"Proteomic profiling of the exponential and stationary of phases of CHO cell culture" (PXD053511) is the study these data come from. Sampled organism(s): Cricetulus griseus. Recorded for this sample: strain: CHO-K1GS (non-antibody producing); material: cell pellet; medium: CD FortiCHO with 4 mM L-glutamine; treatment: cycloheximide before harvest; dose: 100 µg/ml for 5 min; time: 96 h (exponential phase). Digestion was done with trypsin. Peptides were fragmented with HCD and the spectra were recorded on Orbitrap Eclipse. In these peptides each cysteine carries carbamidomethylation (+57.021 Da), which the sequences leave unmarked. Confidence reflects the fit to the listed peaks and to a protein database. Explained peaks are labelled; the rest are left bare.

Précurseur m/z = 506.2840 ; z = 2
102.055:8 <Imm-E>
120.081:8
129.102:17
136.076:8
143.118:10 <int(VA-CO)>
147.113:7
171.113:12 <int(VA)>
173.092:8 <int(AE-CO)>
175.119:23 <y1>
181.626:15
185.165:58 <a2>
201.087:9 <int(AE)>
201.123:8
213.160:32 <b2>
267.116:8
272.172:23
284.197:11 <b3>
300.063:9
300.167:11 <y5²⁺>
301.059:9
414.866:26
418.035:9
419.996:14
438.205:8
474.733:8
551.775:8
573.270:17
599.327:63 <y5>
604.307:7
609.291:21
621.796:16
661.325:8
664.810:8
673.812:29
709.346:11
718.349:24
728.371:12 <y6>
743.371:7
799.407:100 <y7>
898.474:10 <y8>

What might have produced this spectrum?
IVAEPQAQR, 99%